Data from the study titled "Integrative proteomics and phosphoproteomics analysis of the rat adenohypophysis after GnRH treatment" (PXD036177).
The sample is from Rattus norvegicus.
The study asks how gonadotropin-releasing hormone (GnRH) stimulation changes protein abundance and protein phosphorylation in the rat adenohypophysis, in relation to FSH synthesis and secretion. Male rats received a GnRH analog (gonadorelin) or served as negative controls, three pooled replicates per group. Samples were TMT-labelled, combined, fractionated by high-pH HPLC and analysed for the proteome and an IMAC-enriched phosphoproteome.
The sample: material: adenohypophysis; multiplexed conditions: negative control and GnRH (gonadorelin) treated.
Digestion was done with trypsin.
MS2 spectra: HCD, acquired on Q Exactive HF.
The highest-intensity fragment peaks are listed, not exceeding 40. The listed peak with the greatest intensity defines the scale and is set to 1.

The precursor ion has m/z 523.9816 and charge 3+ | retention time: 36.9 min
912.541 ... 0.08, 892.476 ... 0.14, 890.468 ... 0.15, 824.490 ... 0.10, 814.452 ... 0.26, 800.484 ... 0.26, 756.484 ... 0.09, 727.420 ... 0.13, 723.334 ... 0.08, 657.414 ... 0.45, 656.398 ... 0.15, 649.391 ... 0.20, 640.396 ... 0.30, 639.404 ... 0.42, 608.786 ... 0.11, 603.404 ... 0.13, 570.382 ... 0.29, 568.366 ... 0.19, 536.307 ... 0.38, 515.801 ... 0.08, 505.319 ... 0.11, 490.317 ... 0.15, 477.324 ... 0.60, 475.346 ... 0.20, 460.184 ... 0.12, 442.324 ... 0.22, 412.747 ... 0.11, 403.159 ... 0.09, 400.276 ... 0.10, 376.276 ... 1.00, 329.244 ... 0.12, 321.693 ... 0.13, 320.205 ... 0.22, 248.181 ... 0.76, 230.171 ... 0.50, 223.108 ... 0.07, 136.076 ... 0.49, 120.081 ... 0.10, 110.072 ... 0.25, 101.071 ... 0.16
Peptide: (tmt)-VIQSVSSYTK(tmt)
Probability correct: 99%
PTMs: a TMT 6/10/11-plex tag on the N-terminus and a TMT 6/10/11-plex tag on K10
Elemental formula: C65[13C]8H122N14[15N]2O21
Theoretical neutral mass: 1568.9180 Da
Precursor mass error: +3.2 ppm
Intensity explained: 49%
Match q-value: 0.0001
Source protein: Auxilin (Dnajc6, A0A8I6AMT9)
Protein positions: 107-116
Protein's organism: Rattus norvegicus
Neutral mass: 1568.923 Da
Residues the ladder does not order: V1-I2, S7-Y8
Matched peaks: 376.276 is y1+; 477.324 is y2+; 230.171 is cleaved tag; 136.076 is Y immonium; 657.414 is b4+; 639.404 is b4-H2O+; 570.382 is b3+; 814.452 is y5+; 442.324 is b2+; 101.071 is Q immonium; 727.420 is y4+; 756.484 is b5+; 912.541 is b7-H2O+